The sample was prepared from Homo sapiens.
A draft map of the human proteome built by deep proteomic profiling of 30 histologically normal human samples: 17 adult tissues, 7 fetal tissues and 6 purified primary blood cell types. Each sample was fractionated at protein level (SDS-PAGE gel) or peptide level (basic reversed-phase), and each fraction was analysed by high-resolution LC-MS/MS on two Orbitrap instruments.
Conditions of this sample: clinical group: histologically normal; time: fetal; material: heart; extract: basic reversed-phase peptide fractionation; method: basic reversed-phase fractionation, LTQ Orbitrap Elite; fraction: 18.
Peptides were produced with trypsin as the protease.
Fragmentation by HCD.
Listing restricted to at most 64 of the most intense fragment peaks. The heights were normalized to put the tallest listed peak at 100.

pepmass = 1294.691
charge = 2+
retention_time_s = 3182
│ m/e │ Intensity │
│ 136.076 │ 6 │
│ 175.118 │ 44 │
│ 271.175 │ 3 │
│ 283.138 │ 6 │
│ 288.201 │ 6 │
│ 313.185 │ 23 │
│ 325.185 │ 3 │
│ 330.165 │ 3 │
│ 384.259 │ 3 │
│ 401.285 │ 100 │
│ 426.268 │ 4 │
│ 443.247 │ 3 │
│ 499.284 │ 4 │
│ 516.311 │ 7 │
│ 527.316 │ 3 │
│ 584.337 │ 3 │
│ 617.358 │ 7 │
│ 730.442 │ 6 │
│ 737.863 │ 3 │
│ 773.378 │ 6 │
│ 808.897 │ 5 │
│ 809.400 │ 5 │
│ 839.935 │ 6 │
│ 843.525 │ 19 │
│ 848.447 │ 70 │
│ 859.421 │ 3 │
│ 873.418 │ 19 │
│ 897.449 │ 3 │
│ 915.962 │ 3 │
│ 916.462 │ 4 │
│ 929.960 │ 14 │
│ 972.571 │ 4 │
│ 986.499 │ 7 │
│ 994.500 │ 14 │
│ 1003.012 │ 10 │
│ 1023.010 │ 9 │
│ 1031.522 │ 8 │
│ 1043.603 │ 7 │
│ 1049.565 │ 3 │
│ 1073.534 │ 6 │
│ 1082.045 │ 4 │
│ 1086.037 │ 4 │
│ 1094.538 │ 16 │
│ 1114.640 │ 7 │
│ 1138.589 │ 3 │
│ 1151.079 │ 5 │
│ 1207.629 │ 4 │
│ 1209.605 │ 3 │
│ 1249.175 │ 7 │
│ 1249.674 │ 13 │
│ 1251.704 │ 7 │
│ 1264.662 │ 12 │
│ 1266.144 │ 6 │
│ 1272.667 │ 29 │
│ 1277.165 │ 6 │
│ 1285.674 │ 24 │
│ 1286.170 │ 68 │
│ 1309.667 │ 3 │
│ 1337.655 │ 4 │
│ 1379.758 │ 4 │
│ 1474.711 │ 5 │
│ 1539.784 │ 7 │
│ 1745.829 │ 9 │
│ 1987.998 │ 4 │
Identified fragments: 175.118 (y1), 288.201 (y2), 401.285 (y3), 516.311 (y4), 617.358 (y5), 730.442 (y6), 843.525 (y7), 972.571 (y8), 1043.603 (y9), 1114.640 (y10), 1251.704 (y11), 1379.758 (y12), 1539.784 (y13), 848.447 (y14++), 1003.012 (y17++), 1031.522 (y18++), 1082.045 (y19++), 1138.589 (y20++), 313.185 (b3), 426.268 (b4), 527.316 (b5), 584.337 (b6), 1049.565 (b10), 1209.605 (b11), 1337.655 (b12), 1474.711 (b13), 737.863 (b13++), 773.378 (b14++), 808.897 (b15++), 1745.829 (b16), 873.418 (b16++), 929.960 (b17++), 986.499 (b18++), 1094.538 (b20++), 1151.079 (b21++), 1207.629 (b22++), 271.175 (y2-NH3), 384.259 (y3-NH3), 499.284 (y4-NH3), 839.935 (y14-NH3++), 897.449 (y15-NH3++), 1987.998 (y17-NH3), 994.500 (y17-NH3++), 1023.010 (y18-NH3++), 1073.534 (y19-NH3++), 1309.667 (a12), 1285.674 (parent-H2O++), 1286.170 (parent-NH3++), 330.165 (int ITD), 443.247 (int IITD), 809.400 (b15++ isotope)
Suggested sequence: IAQITGPPDRC[+57.0215]QHAAEIITDLLR, very strong
Modified residues: carbamidomethylation on C11 | Chemical formula: C111H186N34O35S | Matched intensity: 86% | Backbone bonds with an ion: 18 of 22 | Taxon: Homo sapiens